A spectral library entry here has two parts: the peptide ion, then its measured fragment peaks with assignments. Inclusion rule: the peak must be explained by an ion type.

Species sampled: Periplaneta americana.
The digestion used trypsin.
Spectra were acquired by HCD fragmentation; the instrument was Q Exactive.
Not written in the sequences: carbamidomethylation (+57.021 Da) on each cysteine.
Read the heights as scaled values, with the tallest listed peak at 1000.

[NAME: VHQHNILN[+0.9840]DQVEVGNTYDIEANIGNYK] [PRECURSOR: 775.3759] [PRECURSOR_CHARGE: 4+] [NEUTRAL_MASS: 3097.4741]
mz  norm. int.  annotation
102.055  90  immonium E
129.102  72  y1-18
136.076  1000  immonium Y
147.113  144  y1
172.072  54  int(GN)
201.124  230  int(LN[+0.9840]-28)
216.098  78  int(NT)
229.119  176  int(LN[+0.9840])
273.119  60  int(GNT)
308.651  151  b5(2+)
310.176  224  y2
359.119  71  int(N[+0.9840]DQ)
365.193  291  b3
380.146  83  int(TYD)
424.218  64  y3
464.216  54  y4-17
481.243  721  y4
536.761  271  b9(2+)
594.322  205  y5
600.792  544  b10(2+)
616.286  219  b5
650.334  356  b11(2+)
691.338  147  y6-17
708.365  394  y6
714.848  683  b12(2+)
729.380  354  b6
755.865  54  b13-17(2+)
764.380  279  b13(2+)
779.411  672  y7
792.889  153  b14(2+)
824.452  52  b7-18
842.467  486  b7
849.904  56  b15(2+)
850.406  85  b15(2+) isotope
890.439  159  y8-18
891.929  225  b16-17(2+)
892.419  170  b24(3+)
900.432  164  b16(2+)
908.449  898  y8
957.481  148  b8
1021.522  246  y9
1030.967  160  b18-17(2+)
1039.488  315  b18(2+)
1072.503  158  b9
1136.563  495  y10
1299.643  321  b11
1300.620  174  b23-18(2+)
1428.681  75  b12
1527.741  58  b13
1528.737  69  b13 isotope
$$$$
How sure: 95%

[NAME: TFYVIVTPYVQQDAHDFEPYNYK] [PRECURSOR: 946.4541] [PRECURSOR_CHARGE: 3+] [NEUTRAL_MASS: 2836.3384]
mz  norm. int.  annotation
120.081  112  immonium F
129.102  85  y1-18
136.076  559  immonium Y
147.113  67  y1
185.165  128  int(VI-28)
201.124  75  int(VT)
213.160  210  int(VI)
221.129  803  a2
233.129  140  int(PY-28)
235.145  268  int(YV-28)
249.124  944  b2
261.124  264  int(PY)
263.139  301  int(YV)
310.176  144  y2
311.139  64  int(FY)
360.191  134  int(PYV)
362.171  66  int(TPY)
375.167  112  int(PYN)
376.222  127  int(YVI)
412.187  1000  b3
424.220  144  y3
461.239  70  int(VTPY)
483.261  145  a4
488.247  78  int(PYVQ)
493.246  101  b4-18
511.255  424  b4
624.341  139  b5
667.304  68  y5-17
684.335  595  y5
877.397  95  y14(2+)
877.895  120  y14(2+) isotope
960.445  113  y7
998.954  110  y16-17(2+)
1007.456  445  y16(2+)
1007.956  944  y16(2+) isotope
1049.466  90  y17-17(2+)
1057.981  274  y17(2+)
1058.480  612  y17(2+) isotope
1075.468  91  y8
1076.478  92  y8 isotope
1098.995  65  y18-17(2+)
1107.514  133  y18(2+)
1108.017  212  y18(2+) isotope
1164.043  73  y19(2+)
1164.548  177  y19(2+) isotope
1212.529  114  y9
1283.566  94  y10
1284.571  100  y10 isotope
1398.580  95  y11
$$$$
How sure: 99%